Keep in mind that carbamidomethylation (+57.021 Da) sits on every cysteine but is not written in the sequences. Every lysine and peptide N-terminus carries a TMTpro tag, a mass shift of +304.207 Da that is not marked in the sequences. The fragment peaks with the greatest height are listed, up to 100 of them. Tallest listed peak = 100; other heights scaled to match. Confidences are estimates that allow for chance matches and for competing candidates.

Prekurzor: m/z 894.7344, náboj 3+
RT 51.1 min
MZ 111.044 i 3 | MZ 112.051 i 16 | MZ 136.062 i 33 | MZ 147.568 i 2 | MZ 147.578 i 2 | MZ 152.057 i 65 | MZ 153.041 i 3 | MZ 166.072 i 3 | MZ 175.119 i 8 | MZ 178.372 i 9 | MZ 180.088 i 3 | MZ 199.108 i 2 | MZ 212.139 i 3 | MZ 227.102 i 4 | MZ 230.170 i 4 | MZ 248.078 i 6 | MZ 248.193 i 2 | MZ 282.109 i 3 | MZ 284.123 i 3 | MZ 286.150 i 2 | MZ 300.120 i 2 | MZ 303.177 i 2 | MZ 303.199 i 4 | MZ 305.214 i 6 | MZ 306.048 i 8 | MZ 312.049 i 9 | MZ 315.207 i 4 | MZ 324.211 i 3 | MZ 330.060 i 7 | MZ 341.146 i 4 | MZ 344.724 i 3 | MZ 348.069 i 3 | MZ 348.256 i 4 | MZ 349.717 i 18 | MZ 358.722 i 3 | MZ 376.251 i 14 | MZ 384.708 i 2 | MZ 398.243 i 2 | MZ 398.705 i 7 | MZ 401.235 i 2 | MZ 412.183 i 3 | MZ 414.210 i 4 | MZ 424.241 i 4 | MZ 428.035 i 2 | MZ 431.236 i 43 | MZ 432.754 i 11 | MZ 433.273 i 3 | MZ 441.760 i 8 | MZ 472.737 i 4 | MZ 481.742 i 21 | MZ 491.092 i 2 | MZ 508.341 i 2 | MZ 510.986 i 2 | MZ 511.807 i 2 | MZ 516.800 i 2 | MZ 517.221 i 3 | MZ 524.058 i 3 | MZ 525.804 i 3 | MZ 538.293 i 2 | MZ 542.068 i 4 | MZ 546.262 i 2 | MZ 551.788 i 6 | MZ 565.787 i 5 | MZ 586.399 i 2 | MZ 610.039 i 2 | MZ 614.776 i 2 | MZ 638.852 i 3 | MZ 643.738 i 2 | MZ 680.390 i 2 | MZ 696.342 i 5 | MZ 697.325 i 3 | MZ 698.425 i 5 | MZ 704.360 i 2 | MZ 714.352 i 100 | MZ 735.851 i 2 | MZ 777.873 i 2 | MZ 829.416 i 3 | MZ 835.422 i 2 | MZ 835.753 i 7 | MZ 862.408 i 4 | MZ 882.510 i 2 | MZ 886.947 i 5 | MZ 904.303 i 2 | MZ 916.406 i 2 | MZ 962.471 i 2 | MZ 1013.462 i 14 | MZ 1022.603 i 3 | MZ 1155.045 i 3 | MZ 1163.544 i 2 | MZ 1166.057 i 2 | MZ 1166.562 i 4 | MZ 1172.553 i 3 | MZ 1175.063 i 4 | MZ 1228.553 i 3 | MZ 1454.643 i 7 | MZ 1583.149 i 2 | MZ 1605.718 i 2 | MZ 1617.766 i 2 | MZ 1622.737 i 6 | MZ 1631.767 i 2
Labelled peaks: 175.119 y1; 199.108 TP internal; 227.102 PE internal; 282.109 PSD-H2O internal; 284.123 DPA internal; 286.150 y3-NH3; 300.120 PSD internal; 303.177 y3; 305.214 intact tag; 315.207 b3++; 341.146 PEN internal; 348.256 a1; 349.717 b4-H3PO4++; 376.251 b1; 398.243 b5-H3PO4++; 398.705 b4++; 412.183 APEN internal; 414.210 y4-NH3; 431.236 y4; 481.742 b6-H3PO4++; 546.262 y5; 565.787 b8-H3PO4++; 614.776 b8++; 696.342 y7-H2O; 697.325 y7-NH3; 698.425 b4-H3PO4; 714.352 y7; 735.851 b11-H3PO4++; 916.406 y9; 962.471 b6-H3PO4; 1013.462 y10; 1228.553 b8; 1454.643 b10; 1605.718 y16-NH3; 1622.737 y16
Interpretation: APRS[Phospho]PS[Phospho]PAPENTPSDPADQGAR
Certainty: 99%
Not ruled out: -
PTMs: phosphorylation on S4 and phosphorylation on S6
Calculated monoisotopic mass: 2681.1808 Da
Precursor error: +0.2 ppm
Share of listed intensity explained: 49%
Organism: Mus musculus

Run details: organism=Mus musculus. Recorded for this sample: material: pancreas tissue; extract: phosphopeptide enrichment (Fe-NTA). The digesting enzyme was trypsin. MS2 spectra: HCD, acquired on Orbitrap Fusion Lumos.